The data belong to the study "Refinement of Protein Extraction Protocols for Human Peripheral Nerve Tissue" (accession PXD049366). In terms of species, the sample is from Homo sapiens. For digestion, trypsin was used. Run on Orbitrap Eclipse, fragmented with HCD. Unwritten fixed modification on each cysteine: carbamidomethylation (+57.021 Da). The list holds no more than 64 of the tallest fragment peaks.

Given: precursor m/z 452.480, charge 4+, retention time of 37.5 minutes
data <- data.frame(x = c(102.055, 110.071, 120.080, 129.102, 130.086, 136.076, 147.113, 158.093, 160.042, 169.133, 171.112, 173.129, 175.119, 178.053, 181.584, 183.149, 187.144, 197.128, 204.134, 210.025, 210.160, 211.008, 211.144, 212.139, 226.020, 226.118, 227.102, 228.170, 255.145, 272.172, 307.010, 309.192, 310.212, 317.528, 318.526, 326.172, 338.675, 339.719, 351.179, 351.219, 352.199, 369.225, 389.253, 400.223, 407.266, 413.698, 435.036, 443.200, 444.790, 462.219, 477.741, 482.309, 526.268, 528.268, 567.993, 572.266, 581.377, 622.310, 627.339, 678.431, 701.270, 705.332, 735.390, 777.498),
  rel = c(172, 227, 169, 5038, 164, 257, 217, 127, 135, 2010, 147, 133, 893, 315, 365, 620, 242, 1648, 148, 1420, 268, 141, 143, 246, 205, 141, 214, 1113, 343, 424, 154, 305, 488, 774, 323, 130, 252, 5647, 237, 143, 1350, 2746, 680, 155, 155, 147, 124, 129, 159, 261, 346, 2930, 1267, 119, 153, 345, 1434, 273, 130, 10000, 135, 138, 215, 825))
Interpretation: TTVPEVEPPQDSHSRK
Probability: 90%
Competing matches: none close
Mods: none; Chemical formula: C76H123N23O28; From protein: Peripherin (PRPH, P41219); Location: 421-436; Organism: Homo sapiens; Neutral mass: 1805.891 Da; Order not shown by the fragments: T1-E5, P9-R15
Peaks accounted for: 102.055 -> imm E, 110.071 -> imm H, 129.102 -> y(1)-H2O, 130.086 -> y(1)-NH3, 147.113 -> y(1), 351.179 -> y(9)+++, 477.741 -> y(8)++, 526.268 -> y(9)++, 528.268 -> b(5), 627.339 -> b(6)
Probable co-eluting peptide: KVPVIPPR, charge 2, m/z 453.30; its peaks: 175.119 -> y(1), 228.170 -> b(2), 272.172 -> y(2), 369.225 -> y(3), 482.309 -> y(4), 581.377 -> y(5), 678.431 -> y(6), 777.498 -> y(7)